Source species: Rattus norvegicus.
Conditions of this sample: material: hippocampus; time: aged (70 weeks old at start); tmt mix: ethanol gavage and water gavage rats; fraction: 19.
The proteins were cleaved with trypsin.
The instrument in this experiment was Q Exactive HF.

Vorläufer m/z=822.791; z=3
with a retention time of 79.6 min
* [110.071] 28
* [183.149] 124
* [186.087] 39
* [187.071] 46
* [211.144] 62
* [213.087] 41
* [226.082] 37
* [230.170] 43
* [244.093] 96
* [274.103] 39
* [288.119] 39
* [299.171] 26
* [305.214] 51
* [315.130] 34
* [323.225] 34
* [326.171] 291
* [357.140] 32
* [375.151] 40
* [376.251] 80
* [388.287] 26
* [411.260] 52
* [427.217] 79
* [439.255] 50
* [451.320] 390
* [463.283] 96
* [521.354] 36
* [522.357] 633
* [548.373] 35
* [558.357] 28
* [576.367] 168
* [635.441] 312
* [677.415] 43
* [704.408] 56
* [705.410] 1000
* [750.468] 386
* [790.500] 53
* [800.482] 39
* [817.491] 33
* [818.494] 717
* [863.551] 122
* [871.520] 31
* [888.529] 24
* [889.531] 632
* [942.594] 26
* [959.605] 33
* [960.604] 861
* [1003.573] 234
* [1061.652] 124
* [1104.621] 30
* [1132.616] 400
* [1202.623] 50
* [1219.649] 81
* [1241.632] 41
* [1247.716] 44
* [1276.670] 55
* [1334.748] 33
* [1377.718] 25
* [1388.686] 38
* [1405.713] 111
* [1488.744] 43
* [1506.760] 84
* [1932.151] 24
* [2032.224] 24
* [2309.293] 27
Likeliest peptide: (tmtpro)-ASIEIANESGETPLDIAK(tmtpro), probability 0.99
Elemental formula: C95[13C]14H182N22[15N]4O37 | Bonds covered: 17 of 17 | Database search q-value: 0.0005 | From protein: ArfGAP with SH3 domain, ankyrin repeat and PH domain 2 (Asap2, A0A8I6GLF1) | Position in protein: 648-665 | Protein's organism: Rattus norvegicus | Neutral mass: 2465.351 Da | Order taken from the database: none
Ion assignments: 451.320 [y(1)], 522.357 [y(2)], 635.441 [y(3)], 750.468 [y(4)], 863.551 [y(5)], 960.604 [y(6)], 1061.652 [y(7)], 1247.716 [y(9)], 1334.748 [y(10)], 376.251 [b(1)], 463.283 [b(2)], 576.367 [b(3)], 705.410 [b(4)], 818.494 [b(5)], 889.531 [b(6)], 1003.573 [b(7)], 1132.616 [b(8)], 1219.649 [b(9)], 1276.670 [b(10)], 1405.713 [b(11)], 1506.760 [b(12)], 942.594 [y(6)-H2O], 558.357 [b(3)-H2O], 800.482 [b(5)-H2O], 871.520 [b(6)-H2O], 1202.623 [b(9)-NH3], 1388.686 [b(11)-NH3], 1488.744 [b(12)-H2O], 548.373 [a(3)], 677.415 [a(4)], 790.500 [a(5)], 1104.621 [a(8)], 1377.718 [a(11)], 183.149 [internal PL-CO], 186.087 [internal AN], 187.071 [internal GE], 211.144 [internal PL], 226.082 [internal NE-H2O], 244.093 [internal NE], 274.103 [internal ESG], 288.119 [internal GET], 299.171 [internal IAN], 315.130 [internal ANE], 326.171 [internal PLD], 375.151 [internal SGET], 427.217 [internal TPLD], 439.255 [internal PLDI], 305.214 [tag ion]